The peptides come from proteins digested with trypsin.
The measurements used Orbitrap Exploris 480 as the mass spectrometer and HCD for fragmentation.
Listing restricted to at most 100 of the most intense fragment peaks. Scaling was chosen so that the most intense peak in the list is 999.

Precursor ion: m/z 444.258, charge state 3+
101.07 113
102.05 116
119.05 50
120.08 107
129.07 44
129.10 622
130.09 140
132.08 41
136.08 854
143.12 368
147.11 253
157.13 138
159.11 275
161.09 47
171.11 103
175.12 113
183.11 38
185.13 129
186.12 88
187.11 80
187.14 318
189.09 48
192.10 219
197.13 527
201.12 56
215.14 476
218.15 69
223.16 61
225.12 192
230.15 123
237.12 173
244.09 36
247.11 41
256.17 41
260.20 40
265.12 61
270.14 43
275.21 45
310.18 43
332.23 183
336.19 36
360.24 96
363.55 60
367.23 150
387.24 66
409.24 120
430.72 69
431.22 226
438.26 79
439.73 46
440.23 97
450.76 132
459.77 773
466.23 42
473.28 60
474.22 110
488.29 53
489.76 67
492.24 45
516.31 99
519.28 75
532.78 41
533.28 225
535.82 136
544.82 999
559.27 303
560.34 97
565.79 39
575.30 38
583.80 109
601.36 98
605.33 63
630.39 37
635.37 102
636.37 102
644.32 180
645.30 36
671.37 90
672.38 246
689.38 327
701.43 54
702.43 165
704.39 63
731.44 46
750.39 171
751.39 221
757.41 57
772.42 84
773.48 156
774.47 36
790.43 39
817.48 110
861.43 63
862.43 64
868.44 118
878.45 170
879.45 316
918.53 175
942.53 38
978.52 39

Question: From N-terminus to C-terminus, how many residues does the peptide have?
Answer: Length: 12 residues.

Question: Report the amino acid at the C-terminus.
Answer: K (lysine).

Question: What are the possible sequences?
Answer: ELGITKEDIGKK (confidence 99%)

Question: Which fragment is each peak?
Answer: 147.11 [y1], 275.21 [y2], 332.23 [y3], 223.16 [y4^2], 560.34 [y5], 689.38 [y6], 817.48 [y7], 409.24 [y7^2], 918.53 [y8], 459.77 [y8^2], 516.31 [y9^2], 544.82 [y10^2], 363.55 [y10^3], 601.36 [y11^2], 129.10 [y1-H2O], 130.09 [y1-NH3], 671.37 [y6-H2O], 336.19 [y6-H2O^2], 450.76 [y8-H2O^2], 535.82 [y10-H2O^2], 225.12 [b2-H2O], 868.44 [b8-H2O], 102.05 [a1], 215.14 [a2], 438.26 [parent-H2O^3], 474.22 [TKED internal]
Probable second peptide in the scan: YTSVQDFQGKR (3+), giving 175.12 [y1], 265.12 [b2], 360.24 [y3], 488.29 [y4], 635.37 [y5], 750.39 [y6], 878.45 [y7]